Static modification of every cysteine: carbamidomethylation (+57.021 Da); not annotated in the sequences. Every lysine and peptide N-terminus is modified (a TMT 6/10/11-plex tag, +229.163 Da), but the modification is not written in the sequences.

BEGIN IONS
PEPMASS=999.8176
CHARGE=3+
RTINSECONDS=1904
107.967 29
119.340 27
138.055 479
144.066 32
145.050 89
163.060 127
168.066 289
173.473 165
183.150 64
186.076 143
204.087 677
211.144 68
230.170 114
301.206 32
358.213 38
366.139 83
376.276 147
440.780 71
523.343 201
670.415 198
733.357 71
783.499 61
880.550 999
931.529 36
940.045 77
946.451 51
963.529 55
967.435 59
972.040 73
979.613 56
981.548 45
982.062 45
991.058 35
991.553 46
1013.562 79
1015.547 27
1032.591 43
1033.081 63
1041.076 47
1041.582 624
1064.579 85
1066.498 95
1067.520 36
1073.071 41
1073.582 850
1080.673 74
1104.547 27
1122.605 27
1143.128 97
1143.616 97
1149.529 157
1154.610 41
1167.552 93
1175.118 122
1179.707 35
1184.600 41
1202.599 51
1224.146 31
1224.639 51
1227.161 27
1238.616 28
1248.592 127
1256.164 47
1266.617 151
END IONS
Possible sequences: {"AN(+1054.37)DSM(+15.99)VTVPLFFK": "very likely, 90%"}
Molecular formula: C124[13C]8H211N19[15N]2O54S | Monoisotopic mass: 2996.4340 Da | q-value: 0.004 | Source protein: Flagellar associated protein (CHLRE_02g077800v5, A0A2K3E0C1) | Protein positions: 663-675 | Organism: Chlamydomonas reinhardtii
Assignments:
138.055: HexNAc fragment
144.066: HexNAc fragment
168.066: HexNAc-2H2O
183.150: internal PL-CO
186.076: HexNAc-H2O
204.087: HexNAc
211.144: internal PL
230.170: tag ion
301.206: b1
358.213: internal PLF
366.139: HexHexNAc
376.276: y1
440.780: y5++
523.343: y2
670.415: y3
783.499: y4
880.550: y5
946.451: b7-H2O
972.040: Y0++
979.613: y6
1073.582: Y1++
1080.673: y7
1175.118: Y2++
1256.164: Y3++

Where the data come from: Source organism: Chlamydomonas reinhardtii. Cleaved with trypsin. How were the spectra acquired? On Orbitrap Fusion, using HCD.